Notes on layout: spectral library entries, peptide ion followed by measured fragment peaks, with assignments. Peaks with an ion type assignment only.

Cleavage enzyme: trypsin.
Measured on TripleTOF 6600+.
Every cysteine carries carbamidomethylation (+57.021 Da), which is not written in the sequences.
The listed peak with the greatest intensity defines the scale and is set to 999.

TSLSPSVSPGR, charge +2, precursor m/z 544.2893
161.09 (59) a2
189.08 (98) b2
201.12 (59) SL internal
284.16 (235) b3-H2O
302.17 (98) b3
329.19 (78) y3
350.19 (234) y7^2
371.19 (176) b4-H2O
389.20 (294) b4
416.22 (215) y4
535.29 (78) prec-H2O^2
699.38 (999) y7
786.41 (449) y8
Conf.: firm

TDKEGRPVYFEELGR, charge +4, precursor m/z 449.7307
120.08 (599) Imm-F
136.08 (170) Imm-Y
143.12 (999) LG-CO internal
171.11 (341) LG internal
197.13 (85) PV internal
217.08 (142) b2
232.14 (517) y2
345.23 (736) y3
442.24 (171) b8^2
456.26 (256) y4-H2O
474.27 (879) y4
514.77 (118) b9-H2O^2
585.30 (369) y5-H2O
603.31 (312) y5
661.82 (341) b11^2
717.33 (85) b12-H2O^2
1046.52 (57) b9
1193.60 (614) b10
1451.69 (313) b12
Conf.: firm

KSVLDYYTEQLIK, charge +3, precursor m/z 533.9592
136.08 (999) Imm-Y
147.11 (140) y1
260.20 (140) y2
371.19 (56) EQL internal
501.33 (112) y4
527.96 (168) prec-H2O^3
528.29 (168) prec-NH3^3
543.31 (513) b5
630.38 (278) y5
689.35 (84) b6-NH3
706.37 (864) b6
727.37 (56) b12^2
731.43 (957) y6
869.44 (271) b7
894.50 (197) y7
1039.56 (56) y8-H2O
1081.50 (24) b9-H2O
1154.56 (24) y9-H2O
1227.60 (56) b10
1267.67 (56) y10-H2O
1340.68 (56) b11
Conf.: firm